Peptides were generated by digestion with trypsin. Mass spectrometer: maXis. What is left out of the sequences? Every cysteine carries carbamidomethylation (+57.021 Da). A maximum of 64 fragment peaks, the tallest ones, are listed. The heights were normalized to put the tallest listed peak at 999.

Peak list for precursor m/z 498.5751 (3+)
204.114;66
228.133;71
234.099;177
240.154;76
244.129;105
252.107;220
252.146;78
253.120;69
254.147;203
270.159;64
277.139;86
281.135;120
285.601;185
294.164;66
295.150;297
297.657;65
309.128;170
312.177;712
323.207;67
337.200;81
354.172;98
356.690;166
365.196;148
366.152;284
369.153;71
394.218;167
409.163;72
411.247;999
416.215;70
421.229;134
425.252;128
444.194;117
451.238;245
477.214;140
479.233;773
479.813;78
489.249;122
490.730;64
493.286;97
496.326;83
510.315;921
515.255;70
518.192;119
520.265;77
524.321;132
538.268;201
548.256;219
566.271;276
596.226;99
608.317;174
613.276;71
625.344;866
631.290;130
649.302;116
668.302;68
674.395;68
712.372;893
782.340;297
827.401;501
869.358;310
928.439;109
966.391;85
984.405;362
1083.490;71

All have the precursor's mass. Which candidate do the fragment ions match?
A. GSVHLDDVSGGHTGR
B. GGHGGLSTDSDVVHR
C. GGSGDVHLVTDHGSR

Chosen: B (GGHGGLSTDSDVVHR).

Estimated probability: 0.99
Annotation:
- int. GGL, 228.133
- b3-18, 234.099
- b3, 252.107
- a4, 281.135
- y2-18, 294.164
- y2-17, 295.150
- b4, 309.128
- y2, 312.177
- y6^2, 356.690
- b5, 366.152
- y3-17, 394.218
- y3, 411.247
- a6, 451.238
- b6, 479.233
- y4-17, 493.286
- y4, 510.315
- a7, 538.268
- b7-18, 548.256
- b7, 566.271
- y5-17, 608.317
- y5, 625.344
- b8-18, 649.302
- y6, 712.372
- b9, 782.340
- y7, 827.401
- b10, 869.358
- y8, 928.439
- b11-18, 966.391
- b11, 984.405
- b12, 1083.490